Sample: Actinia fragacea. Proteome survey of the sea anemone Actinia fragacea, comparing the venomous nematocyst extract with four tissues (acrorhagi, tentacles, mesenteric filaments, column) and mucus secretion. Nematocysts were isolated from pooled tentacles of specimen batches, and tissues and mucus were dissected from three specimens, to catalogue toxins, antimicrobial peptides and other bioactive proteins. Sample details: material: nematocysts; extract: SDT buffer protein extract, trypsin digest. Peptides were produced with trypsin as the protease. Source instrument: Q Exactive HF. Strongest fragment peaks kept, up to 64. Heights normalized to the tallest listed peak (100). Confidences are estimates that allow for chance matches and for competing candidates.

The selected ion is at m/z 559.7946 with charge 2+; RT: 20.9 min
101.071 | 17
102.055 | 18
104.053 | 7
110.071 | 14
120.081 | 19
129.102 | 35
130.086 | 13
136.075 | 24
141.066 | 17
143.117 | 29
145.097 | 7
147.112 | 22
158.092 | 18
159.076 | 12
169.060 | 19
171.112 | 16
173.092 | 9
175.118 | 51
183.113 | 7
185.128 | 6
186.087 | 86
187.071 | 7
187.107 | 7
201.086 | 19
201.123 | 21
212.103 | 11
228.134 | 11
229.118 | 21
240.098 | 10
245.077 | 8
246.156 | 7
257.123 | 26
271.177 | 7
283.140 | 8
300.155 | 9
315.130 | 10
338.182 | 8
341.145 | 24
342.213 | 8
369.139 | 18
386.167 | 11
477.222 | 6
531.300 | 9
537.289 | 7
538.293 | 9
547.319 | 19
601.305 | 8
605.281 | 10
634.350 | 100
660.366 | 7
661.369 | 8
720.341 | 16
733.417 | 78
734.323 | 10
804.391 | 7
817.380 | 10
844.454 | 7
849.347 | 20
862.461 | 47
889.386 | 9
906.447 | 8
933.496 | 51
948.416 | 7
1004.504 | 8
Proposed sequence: ANAEVSSTLAR (0.99)
Calculated mass: 1117.5728 Da
Share of listed intensity explained: 58%
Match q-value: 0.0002
Protein: Uncharacterized protein LOC116288826 (LOC116288826, A0A6P8H7R8)
Protein positions: 238-248
Measured neutral mass: 1117.575 Da
Residues the ladder does not order: A1-N2, S7-L9
Annotation:
634.350: y6
186.087: b2
733.417: y7
933.496: y9
175.118: y1
862.461: y8
257.123: b3
201.123: int. EV-28
229.118: int. EV
547.319: y5
201.086: int. AE
169.060: b2-17
102.055: immonium E
158.092: a2
369.139: b4-17
386.167: b4
240.098: b3-17
315.130: int. NAE
173.092: int. AE-28
300.155: int. AEV
342.213: y3-17
187.107: int. VS
246.156: y2
844.454: y8-18
185.128: int. LA